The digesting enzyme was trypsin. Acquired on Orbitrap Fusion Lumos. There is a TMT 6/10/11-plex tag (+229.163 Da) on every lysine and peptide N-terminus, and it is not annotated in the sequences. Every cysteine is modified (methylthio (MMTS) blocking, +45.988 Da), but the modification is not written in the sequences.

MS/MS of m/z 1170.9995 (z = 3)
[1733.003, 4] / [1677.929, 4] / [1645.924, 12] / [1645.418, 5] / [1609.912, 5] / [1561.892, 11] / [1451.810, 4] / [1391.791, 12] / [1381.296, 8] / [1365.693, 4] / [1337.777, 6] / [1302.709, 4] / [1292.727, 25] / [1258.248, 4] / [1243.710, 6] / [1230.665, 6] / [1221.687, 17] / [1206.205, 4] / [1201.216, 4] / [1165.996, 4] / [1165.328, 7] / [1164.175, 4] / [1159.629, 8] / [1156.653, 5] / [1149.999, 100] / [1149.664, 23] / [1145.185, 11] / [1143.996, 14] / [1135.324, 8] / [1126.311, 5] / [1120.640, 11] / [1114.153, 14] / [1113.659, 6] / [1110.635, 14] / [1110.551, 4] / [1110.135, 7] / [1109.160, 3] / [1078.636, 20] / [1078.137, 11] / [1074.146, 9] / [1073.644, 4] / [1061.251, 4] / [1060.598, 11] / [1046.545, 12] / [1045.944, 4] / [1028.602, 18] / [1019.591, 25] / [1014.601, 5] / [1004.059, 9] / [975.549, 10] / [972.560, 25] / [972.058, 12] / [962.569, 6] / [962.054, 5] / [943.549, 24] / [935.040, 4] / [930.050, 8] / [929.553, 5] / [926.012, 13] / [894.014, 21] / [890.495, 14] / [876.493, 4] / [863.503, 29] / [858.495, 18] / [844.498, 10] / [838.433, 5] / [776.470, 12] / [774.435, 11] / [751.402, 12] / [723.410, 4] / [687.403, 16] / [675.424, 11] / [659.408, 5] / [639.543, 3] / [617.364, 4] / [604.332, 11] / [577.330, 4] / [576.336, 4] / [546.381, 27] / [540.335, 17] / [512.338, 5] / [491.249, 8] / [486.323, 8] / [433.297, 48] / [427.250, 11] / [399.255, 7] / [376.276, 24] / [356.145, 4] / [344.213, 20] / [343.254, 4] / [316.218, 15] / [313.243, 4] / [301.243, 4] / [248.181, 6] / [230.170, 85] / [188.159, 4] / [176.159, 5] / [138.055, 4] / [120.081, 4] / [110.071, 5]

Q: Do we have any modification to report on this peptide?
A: Yes, it has oxidation on M2.

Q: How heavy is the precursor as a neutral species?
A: Using (m/z − 1.00728) × 3, the mass is 3509.977 Da.

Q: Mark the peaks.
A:
- y1, 376.276
- y2, 433.297
- y3, 546.381
- y4, 675.424
- y5, 776.470
- y6, 863.503
- y7, 962.569
- y8, 1019.591
- y9, 1120.640
- y10, 1221.687
- y11, 1292.727
- y12, 1391.791
- y14, 1561.892
- y18^2, 1073.644
- y19^2, 1109.160
- y21^2, 1201.216
- y22^2, 1258.248
- b1, 344.213
- b2, 491.249
- b3, 604.332
- b4, 751.402
- b5, 838.433
- b8, 1110.551
- b11, 1365.693
- b13^2, 890.495
- b14^2, 926.012
- b15^2, 975.549
- b16^2, 1004.059
- b17^2, 1060.598
- b18^2, 1110.135
- b2-CH4SO, 427.250
- b3-CH4SO, 540.335
- b4-CH4SO, 687.403
- b5-CH4SO, 774.435
- b8-CH4SO, 1046.545
- b9-CH4SO, 1159.629
- b10-CH4SO, 1230.665
- a1, 316.218
- a3, 576.336
- a4, 723.410
- precursor-CH4SO^3, 1149.664
- precursor-NH3^3, 1165.328
- int. AGK, 486.323
- immonium F, 120.081
- cleaved tag, 230.170
- b18^2 13C, 1110.635

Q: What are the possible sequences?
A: NM[Oxidation]LFSGTNIAAGKAVGIVATTGVSTEIGK, 99%

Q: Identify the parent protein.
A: Sarcoplasmic/endoplasmic reticulum calcium ATPase 1 (Atp2a1, Q8R429), residues 206 to 234.

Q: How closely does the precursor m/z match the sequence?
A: By calculation the m/z is 1170.9985, which means an error of +0.9 ppm.

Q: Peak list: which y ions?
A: y1, y2, y3, y4, y5, y6, y7, y8, y9, y10, y11, y12, y14, y18, y19, y21 and y22.

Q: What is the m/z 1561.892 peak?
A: At m/z 1561.892 the ion is y14, which denotes the last 14 residues (GIVATTGVSTEIGK), charge 1+.